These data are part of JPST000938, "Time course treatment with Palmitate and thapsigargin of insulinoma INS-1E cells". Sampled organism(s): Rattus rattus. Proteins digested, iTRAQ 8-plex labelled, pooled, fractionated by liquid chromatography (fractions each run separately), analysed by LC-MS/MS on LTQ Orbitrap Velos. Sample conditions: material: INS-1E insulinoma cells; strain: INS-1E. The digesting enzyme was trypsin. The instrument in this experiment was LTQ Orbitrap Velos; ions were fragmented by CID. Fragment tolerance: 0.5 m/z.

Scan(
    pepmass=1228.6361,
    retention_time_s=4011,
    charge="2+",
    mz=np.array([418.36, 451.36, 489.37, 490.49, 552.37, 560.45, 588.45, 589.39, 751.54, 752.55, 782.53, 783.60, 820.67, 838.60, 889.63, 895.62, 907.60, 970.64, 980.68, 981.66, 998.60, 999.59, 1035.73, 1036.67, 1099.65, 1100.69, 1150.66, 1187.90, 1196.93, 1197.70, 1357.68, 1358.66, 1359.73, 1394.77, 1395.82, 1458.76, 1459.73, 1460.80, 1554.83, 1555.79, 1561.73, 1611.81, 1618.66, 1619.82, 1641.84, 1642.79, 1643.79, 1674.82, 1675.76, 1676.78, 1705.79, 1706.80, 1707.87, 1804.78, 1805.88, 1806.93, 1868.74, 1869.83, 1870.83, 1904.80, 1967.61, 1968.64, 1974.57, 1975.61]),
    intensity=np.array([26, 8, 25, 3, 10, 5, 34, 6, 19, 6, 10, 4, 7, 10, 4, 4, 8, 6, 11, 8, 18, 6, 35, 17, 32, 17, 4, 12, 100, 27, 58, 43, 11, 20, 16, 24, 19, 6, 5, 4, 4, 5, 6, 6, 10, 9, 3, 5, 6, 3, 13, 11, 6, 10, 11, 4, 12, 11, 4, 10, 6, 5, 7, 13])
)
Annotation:
y1	451.36
y2	552.37
y4	782.53
y5	895.62
y7	1099.65
y10	1458.76
y12	1705.79
y13	1868.74
b1	418.36
b2	489.37
b3	588.45
b4	751.54
b5	838.60
b6	998.60
b9	1357.68
b11	1561.73
b12	1674.82
b14	1904.80
b5-H2O	820.67
b6-H2O	980.68
a3	560.45
a6	970.64
b2 M+1	490.49
b3 M+1	589.39
b4 M+1	752.55
y4 M+1	783.60
b6-H2O M+1	981.66
b6 M+1	999.59
y7 M+1	1100.69
b9 M+1	1358.66
y10 M+1	1459.73
y12 M+1	1706.80
y13 M+1	1869.83
Match: [iTRAQ8plex]-IAVYSC[Carbamidomethyl]PFDGM[Oxidation]ITETK[iTRAQ8plex]
Chance of being right: 0.99
Mods: an iTRAQ 8-plex tag on the N-terminus, carbamidomethylation on C6, oxidation on M11 and an iTRAQ 8-plex tag on K16
Precursor mass error: -0.5 ppm
Matched intensity: 56%
Bond coverage: 11 of 15
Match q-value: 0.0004
Source protein: T-complex protein 1 subunit theta (Cct8, D4ACB8)
Residues: 239-254
Order not fixed by the main ion series: P7-D9, G10-M11, T13-E14